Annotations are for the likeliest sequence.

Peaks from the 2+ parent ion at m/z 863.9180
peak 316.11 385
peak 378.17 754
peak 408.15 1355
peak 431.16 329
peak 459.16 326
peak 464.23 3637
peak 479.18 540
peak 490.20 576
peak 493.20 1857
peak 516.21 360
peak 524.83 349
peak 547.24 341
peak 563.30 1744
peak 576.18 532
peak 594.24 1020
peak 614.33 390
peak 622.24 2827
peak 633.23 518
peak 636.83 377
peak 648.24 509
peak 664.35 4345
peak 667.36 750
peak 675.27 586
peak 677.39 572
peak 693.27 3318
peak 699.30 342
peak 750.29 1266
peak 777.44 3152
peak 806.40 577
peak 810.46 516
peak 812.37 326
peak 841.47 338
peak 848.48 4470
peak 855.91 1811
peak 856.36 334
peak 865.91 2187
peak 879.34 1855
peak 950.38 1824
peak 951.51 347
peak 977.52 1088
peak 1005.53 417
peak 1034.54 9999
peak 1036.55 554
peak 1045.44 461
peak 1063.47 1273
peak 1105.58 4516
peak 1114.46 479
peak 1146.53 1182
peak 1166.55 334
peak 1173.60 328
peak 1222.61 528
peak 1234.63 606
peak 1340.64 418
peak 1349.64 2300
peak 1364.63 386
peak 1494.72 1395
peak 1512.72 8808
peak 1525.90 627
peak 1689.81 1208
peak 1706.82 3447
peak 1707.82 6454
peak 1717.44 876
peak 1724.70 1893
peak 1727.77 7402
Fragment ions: 316.11: internal DEA | 378.17: b3 | 464.23: y4 | 493.20: b4 | 563.30: y5 | 594.24: a5 | 622.24: b5 | 664.35: y6 | 675.27: b6-H2O | 693.27: b6 | 750.29: b7 | 777.44: y7 | 806.40: y15²⁺ | 848.48: y8 | 879.34: b8 | 950.38: b9 | 977.52: y9 | 1034.54: y10 | 1045.44: b10-H2O | 1063.47: b10 | 1105.58: y11 | 1234.63: y12 | 1349.64: y13 | 1364.63: b13 | 1494.72: y14-H2O | 1512.72: y14
Best candidate: DVYDEAGEALTVTDTK
Probability correct: 0.90
Runners-up: none in contention
Modifications: none; Formula: C73H115N17O31; Matched intensity: 62%; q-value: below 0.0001; Order taken from the database: D14-K16

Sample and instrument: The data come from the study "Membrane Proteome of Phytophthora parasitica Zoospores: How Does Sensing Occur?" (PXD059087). Biological source: Phytophthora nicotianae. The study asks which membrane proteins of Phytophthora parasitica zoospores could mediate environmental sensing, and whether they are polarized between flagella and cell body. Flagella and cell bodies were separated by vortexing, enriched for membrane proteins, gel-fractionated into bands and analysed by label-free LC-MS/MS in four biological replicates per fraction. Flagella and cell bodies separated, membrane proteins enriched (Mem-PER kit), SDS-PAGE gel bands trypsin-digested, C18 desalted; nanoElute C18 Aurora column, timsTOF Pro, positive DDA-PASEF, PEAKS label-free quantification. Conditions of this sample: material: zoospore flagella membrane fraction; time: zoospore stage; medium: V8 liquid medium, then 2% water agar for 7 days, zoospores released in water; extract: membrane-enriched (Mem-PER), SDS-PAGE gel band in-gel tryptic digest. The sample was digested using trypsin. The peptides were measured on timsTOF Pro.